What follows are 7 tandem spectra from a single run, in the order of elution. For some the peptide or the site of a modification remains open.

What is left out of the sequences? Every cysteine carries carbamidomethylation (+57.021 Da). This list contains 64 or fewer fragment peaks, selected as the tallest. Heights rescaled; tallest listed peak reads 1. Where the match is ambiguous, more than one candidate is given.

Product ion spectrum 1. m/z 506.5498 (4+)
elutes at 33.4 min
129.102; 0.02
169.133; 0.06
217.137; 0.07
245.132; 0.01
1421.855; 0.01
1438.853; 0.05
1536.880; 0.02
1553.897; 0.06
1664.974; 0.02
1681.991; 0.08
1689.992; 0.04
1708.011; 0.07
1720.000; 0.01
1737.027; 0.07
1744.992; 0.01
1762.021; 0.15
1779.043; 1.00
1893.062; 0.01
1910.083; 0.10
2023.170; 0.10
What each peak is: 1553.897 -> y13, 1681.991 -> y14 +K, 1779.043 -> y15 +P, 1910.083 -> y16 +M, 245.132 -> b2 +IM, 1421.855 -> y12-17, 1536.880 -> y13-17, 1664.974 -> y14-17, 1762.021 -> y15-17, 1893.062 -> y16-17, 217.137 -> a2, 2023.170 -> p
Rank 1: IMPKDIQLARRIRGERA, fairly high

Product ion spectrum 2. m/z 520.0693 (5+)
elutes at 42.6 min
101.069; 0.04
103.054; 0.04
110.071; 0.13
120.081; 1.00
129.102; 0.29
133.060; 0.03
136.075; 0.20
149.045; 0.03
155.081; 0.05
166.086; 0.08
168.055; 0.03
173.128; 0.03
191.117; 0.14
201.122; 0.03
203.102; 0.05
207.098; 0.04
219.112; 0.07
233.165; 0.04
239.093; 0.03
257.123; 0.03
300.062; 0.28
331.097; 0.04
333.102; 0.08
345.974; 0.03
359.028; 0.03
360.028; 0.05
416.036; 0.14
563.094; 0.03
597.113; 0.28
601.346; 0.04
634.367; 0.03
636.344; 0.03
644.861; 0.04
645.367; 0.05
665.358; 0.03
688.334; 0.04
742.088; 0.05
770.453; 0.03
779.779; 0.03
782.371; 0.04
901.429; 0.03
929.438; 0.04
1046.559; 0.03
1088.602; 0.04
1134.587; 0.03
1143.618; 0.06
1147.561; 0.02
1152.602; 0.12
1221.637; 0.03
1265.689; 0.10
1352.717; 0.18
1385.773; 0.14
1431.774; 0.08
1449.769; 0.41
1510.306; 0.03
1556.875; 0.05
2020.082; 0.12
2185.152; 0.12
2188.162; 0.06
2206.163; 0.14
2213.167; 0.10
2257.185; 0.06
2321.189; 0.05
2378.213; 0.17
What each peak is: 1152.602 -> y10, 1265.689 -> y11 +I, 1352.717 -> y12 +S, 1449.769 -> y13 +P, 2020.082 -> y18, 2206.163 -> y20 +DA, 2321.189 -> y21 +D, 2378.213 -> y22 +G, 219.112 -> b2 +FA, 1147.561 -> b11, 201.122 -> y2-64, 1088.602 -> y10-64, 1385.773 -> y13-64, 1431.774 -> y13-18, 2188.162 -> y20-18, 2257.185 -> b21-18, 191.117 -> a2, 110.071 -> Imm-H, 120.081 -> Imm-F
Rank 1: FAGDDAPRAVFPSIVGRPRHQGVM[Oxidation], medium; or FAGDDAPRAVFPSIVGRPRH[Oxidation]QGVM, very low
Same sequence; the site is what is uncertain.

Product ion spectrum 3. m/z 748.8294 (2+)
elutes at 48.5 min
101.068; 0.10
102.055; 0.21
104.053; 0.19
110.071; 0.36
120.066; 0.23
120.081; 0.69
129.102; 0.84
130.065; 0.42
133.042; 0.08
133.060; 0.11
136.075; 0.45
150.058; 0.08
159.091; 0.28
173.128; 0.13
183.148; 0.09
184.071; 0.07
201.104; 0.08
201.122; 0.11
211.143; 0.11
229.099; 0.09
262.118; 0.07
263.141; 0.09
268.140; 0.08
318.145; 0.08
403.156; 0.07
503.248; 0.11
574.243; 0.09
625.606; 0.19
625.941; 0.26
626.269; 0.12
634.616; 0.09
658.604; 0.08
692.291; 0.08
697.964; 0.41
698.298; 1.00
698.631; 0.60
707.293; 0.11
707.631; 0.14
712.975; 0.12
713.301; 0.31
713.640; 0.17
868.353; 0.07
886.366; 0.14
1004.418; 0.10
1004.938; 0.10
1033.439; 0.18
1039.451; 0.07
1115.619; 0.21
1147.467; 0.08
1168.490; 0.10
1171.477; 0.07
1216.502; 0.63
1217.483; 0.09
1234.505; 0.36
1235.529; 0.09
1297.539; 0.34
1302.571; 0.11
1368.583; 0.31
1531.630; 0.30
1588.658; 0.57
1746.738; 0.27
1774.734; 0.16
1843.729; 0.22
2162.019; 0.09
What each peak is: 150.058 -> y1 +M, 263.141 -> y2 +I, 886.366 -> b8, 1033.439 -> b9 +F, 1147.467 -> b10 +N, 574.243 -> b10(2+), 1234.505 -> b11 +S, 868.353 -> b8-18, 1216.502 -> b11-18, 1217.483 -> b11-17, 102.055 -> Imm-E, 104.053 -> Imm-M, 110.071 -> Imm-H, 120.081 -> Imm-F, 133.042 -> Imm-C(cam)
Rank 1: SCGIHETTFNSIM, fairly high

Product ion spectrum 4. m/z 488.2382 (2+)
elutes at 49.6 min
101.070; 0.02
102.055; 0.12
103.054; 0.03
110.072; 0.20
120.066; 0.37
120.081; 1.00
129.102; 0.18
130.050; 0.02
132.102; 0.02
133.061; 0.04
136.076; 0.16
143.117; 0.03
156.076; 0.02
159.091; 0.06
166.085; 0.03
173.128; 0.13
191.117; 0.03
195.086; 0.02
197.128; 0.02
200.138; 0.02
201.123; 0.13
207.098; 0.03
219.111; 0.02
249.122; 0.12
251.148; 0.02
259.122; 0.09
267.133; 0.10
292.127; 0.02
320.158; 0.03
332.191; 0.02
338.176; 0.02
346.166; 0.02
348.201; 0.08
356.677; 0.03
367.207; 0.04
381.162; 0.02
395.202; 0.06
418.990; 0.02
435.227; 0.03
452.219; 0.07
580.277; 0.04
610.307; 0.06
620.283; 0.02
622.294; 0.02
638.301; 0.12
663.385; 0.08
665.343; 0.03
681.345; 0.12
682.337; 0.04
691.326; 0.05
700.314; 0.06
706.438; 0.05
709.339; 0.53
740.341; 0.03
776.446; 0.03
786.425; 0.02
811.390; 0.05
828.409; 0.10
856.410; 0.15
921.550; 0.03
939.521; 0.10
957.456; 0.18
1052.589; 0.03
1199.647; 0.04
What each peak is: 120.066 -> y1 +T, 267.133 -> y2 +F, 338.176 -> y3 +A, 395.202 -> b4, 452.219 -> b5 +G, 638.301 -> b6 +W, 709.339 -> b7 +A, 856.410 -> b8 +F, 102.055 -> y1-18, 249.122 -> y2-18, 320.158 -> y3-18, 700.314 -> y6-18, 620.283 -> b6-18, 691.326 -> b7-18, 346.166 -> b7-18(2+), 367.207 -> a4, 610.307 -> a6, 681.345 -> a7, 828.409 -> a8, 191.117 -> int(AF-28), 195.086 -> int(HG), 219.111 -> int(AF), 251.148 -> int(LH), 110.072 -> Imm-H, 120.081 -> Imm-F, 159.091 -> Imm-W
Rank 1: SGLHGWAFT, fairly high

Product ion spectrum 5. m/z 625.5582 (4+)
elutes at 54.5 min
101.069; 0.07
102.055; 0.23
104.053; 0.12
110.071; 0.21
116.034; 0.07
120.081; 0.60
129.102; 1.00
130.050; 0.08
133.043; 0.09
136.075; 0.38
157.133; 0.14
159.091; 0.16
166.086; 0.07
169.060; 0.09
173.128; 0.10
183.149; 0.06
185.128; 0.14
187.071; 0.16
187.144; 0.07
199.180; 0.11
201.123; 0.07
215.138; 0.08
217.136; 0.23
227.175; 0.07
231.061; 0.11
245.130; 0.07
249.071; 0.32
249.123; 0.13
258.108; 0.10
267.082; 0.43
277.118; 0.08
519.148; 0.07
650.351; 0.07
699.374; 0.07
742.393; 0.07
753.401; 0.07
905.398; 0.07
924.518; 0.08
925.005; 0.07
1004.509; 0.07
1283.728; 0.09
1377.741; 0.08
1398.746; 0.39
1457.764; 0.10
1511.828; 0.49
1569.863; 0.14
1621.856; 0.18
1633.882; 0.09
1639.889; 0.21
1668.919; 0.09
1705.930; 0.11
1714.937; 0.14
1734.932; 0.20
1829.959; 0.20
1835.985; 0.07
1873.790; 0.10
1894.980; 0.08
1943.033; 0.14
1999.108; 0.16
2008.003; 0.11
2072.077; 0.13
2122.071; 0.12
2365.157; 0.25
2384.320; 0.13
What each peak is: 249.071 -> y2 +DD, 245.130 -> b2 +MI, 905.398 -> b9, 1621.856 -> b15, 1734.932 -> b16 +L, 924.518 -> b17(2+) +L, 2122.071 -> b20 +CGG, 116.034 -> y1-18, 231.061 -> y2-18, 217.136 -> a2, 102.055 -> Imm-E, 104.053 -> Imm-M, 133.043 -> Imm-C(cam), 136.075 -> Imm-Y
Rank 1: MIKGDTSGDYKKALLLLCGGEDD, fairly high

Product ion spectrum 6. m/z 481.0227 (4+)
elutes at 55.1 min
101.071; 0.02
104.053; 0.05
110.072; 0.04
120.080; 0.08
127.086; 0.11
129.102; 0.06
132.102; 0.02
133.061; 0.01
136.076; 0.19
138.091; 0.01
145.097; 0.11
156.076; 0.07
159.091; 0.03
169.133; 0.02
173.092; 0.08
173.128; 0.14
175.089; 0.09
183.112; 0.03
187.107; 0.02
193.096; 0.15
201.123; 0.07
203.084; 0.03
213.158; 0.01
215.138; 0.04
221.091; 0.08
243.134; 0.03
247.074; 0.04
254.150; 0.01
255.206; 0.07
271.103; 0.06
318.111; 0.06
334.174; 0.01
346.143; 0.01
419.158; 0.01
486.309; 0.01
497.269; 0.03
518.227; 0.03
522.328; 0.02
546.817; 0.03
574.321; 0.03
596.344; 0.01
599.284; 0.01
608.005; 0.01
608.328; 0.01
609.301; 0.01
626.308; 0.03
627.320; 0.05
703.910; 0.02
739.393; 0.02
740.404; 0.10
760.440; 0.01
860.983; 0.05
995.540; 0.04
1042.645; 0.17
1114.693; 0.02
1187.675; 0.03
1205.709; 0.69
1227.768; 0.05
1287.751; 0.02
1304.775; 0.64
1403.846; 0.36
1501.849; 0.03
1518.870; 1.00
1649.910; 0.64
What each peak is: 132.102 -> y1 +L, 486.309 -> y8(2+), 1042.645 -> y9 +A, 1205.709 -> y10 +Y, 1304.775 -> y11 +V, 1403.846 -> y12 +V, 1518.870 -> y13 +D, 1649.910 -> y14 +M, 860.983 -> y15(2+) +A, 608.005 -> y16(3+) +T, 201.123 -> b2 +VT, 518.227 -> b5 +AMD, 215.138 -> y2-18, 1287.751 -> y11-17, 1501.849 -> y13-17, 183.112 -> b2-18, 254.150 -> b3-18, 599.284 -> b6-18, 173.128 -> a2, 145.097 -> int(TA-28), 173.092 -> int(TA), 175.089 -> int(AM-28), 203.084 -> int(AM), 247.074 -> int(MD), 318.111 -> int(AMD), 334.174 -> int(VYA), 346.143 -> int(MDV), 419.158 -> int(TAMD), 101.071 -> Imm-Q, 104.053 -> Imm-M, 136.076 -> Imm-Y
Rank 1: VTAMDVVYALKRQGRTL, high

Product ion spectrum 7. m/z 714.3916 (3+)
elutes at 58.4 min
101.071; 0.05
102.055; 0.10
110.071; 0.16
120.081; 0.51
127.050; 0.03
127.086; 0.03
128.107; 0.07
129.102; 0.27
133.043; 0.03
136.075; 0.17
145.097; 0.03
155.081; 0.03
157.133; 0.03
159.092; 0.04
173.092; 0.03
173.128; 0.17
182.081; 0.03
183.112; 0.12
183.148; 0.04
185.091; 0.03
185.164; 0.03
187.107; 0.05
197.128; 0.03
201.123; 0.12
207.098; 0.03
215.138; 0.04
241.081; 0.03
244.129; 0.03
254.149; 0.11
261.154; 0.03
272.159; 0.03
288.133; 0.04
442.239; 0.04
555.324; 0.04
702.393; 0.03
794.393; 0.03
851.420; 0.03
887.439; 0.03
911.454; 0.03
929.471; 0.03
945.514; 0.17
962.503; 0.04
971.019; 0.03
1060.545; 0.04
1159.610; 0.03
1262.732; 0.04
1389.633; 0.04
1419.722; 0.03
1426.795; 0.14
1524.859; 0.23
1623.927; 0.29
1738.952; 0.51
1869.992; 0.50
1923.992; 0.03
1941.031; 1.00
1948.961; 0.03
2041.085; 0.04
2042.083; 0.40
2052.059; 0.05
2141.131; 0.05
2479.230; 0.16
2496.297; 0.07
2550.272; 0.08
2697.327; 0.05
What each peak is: 1262.732 -> y11, 1524.859 -> y13 +VY, 1623.927 -> y14 +V, 1738.952 -> y15 +D, 1869.992 -> y16 +M, 1941.031 -> y17 +A, 971.019 -> y17(2+), 2042.083 -> y18 +T, 201.123 -> b2 +VT, 272.159 -> b3 +A, 1923.992 -> y17-17, 962.503 -> y17-17(2+), 183.112 -> b2-18, 254.149 -> b3-18, 173.128 -> a2, 145.097 -> int(TA-28), 155.081 -> int(TA-18), 173.092 -> int(TA), 197.128 -> int(TL-18), 215.138 -> int(TL), 101.071 -> Imm-Q, 136.075 -> Imm-Y
Rank 1: VTAMDVVYALKRQGRTLYG, fairly high

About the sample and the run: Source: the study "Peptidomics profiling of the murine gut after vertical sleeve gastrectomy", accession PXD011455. Sample species: Mus musculus. The study asks whether raised plasma GLP-1 and PYY after bariatric surgery come from changes in gut hormone production. Peptides were profiled in stomach, intestinal regions and pancreas of mice after vertical sleeve gastrectomy or sham surgery. The sample: extract: 80% acetonitrile supernatant, HLB solid phase extraction, reduced and alkylated peptides. The peptides under study were measured in the absence of a protease digestion step. Spectra were acquired on Q Exactive.